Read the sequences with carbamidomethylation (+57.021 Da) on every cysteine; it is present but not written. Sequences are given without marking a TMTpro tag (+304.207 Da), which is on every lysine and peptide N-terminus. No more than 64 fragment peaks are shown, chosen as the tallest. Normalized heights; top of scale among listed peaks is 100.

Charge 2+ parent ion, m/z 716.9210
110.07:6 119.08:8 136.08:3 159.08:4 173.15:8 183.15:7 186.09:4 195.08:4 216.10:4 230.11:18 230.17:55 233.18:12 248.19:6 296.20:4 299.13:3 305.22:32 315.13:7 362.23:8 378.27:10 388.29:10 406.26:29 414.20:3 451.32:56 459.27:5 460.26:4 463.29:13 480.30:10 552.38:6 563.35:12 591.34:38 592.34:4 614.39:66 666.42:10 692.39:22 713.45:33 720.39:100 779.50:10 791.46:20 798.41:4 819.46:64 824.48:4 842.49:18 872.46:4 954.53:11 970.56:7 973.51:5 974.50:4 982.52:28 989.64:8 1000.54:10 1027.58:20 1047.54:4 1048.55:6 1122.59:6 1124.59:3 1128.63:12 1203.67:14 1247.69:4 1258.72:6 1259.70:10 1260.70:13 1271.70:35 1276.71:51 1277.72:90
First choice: TGQEVYK
Confidence: 99%
Modifications: only the fixed ones; Error: +3.9 ppm; Intensity explained: 55%; Cleavages seen: 6 of 6; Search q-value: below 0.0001; Organism: Mus musculus
Fragment ions:
| m/z | ion |
|---|---|
| 451.32 | y1 |
| 614.39 | y2 |
| 713.45 | y3 |
| 842.49 | y4 |
| 970.56 | y5 |
| 1027.58 | y6 |
| 406.26 | b1 |
| 463.29 | b2 |
| 591.34 | b3 |
| 720.39 | b4 |
| 819.46 | b5 |
| 982.52 | b6 |
| 378.27 | a1 |
| 563.35 | a3 |
| 692.39 | a4 |
| 791.46 | a5 |
| 954.53 | a6 |
| 186.09 | internal GQ |
| 315.13 | internal GQE |
| 414.20 | internal GQEV |
| 136.08 | immonium Y |
| 305.22 | intact tag |

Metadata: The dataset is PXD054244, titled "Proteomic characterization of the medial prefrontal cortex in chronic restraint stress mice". The sample derives from Mus musculus. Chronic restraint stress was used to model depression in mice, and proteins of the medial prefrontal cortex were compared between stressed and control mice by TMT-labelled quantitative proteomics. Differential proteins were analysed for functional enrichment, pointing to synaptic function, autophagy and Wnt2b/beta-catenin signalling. Experimental condition: material: medial prefrontal cortex. Proteolytic enzyme: trypsin. Instrument used: Orbitrap Fusion Lumos.